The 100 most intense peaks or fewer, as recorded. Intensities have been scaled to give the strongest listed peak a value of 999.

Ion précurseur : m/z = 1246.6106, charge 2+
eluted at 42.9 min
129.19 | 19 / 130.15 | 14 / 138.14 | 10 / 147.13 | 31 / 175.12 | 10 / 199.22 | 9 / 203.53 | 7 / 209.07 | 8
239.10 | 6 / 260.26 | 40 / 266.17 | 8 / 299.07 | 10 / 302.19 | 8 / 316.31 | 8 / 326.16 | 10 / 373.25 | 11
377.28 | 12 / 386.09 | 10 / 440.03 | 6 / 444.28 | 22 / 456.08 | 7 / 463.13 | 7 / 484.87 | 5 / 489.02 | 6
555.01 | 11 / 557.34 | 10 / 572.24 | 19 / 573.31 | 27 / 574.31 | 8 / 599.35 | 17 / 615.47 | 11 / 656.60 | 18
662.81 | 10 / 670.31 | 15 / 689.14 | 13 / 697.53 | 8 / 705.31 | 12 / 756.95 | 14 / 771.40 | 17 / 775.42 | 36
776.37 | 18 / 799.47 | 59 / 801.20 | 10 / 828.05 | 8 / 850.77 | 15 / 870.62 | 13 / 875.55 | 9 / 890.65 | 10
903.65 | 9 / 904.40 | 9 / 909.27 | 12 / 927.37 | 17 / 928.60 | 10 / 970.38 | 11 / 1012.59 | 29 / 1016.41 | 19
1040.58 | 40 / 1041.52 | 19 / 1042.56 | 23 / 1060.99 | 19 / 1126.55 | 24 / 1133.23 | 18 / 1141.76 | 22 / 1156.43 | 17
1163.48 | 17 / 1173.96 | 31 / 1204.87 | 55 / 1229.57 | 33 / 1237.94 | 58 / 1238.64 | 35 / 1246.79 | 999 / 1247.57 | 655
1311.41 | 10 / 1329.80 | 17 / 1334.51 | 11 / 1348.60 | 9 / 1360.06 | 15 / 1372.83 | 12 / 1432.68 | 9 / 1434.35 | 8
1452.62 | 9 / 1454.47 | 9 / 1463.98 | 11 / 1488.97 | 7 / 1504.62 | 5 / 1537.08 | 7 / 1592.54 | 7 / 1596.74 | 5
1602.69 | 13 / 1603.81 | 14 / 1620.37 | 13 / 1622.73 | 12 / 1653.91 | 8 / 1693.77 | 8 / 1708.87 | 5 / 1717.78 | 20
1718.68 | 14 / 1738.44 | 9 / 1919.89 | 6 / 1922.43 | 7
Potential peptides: {"RAAAASAAEAGITSTTGDDSDEALLK": 0.99}
Precursor error: +1.1 ppm
Matched intensity: 21%
Cleavages seen: 17 of 25
Species: Xenopus laevis
Stretches of unproven order: R1-A2, A4-A7, S14-T15, T16-D18, S20-D21
Peak assignments: y1 +K = 147.13; y2 +L = 260.26; y3 +L = 373.25; y4 +A = 444.28; y5 +E = 573.31; y7 +SD = 775.42; y11 = 1163.48; y14 +TST = 1452.62; y16 +GI = 1622.73; y17 +A = 1693.77; y24 2+ = 1133.23; b3 +RAA = 299.07; b7 = 599.35; b8 +A = 670.31; b9 +E = 799.47; b11 +AG = 927.37; b12 +I = 1040.58; b13 +T = 1141.76; b15 +ST = 1329.80; b18 +TGD = 1602.69; b19 +D = 1717.78; b21 +SD = 1919.89; a1 = 129.19; a9 = 771.40; a12 = 1012.59; precursor-H2O 2+ = 1237.94; y5 isotope = 574.31; y7 isotope = 776.37; b12 isotope = 1041.52; b18 isotope = 1603.81; b19 isotope = 1718.68

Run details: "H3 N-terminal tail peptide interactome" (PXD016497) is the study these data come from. Taxonomy: Xenopus laevis. Streptavidin beads carrying biotinylated H3.3 tail peptides incubated with interphase or mitotic egg extracts, washed, on-bead trypsin/LysC digestion, C18 StageTip desalting; RSLCnano nanoLC coupled to an Orbitrap Fusion Tribrid; Sequest HF search (Proteome Discoverer). The sample: material: egg extract; extract: biotinylated H3.3 N-terminal tail peptide pull-down, streptavidin beads. Digestion enzyme: trypsin. Fragmented by HCD. Fragment masses are of low resolution, good to about 0.5 m/z.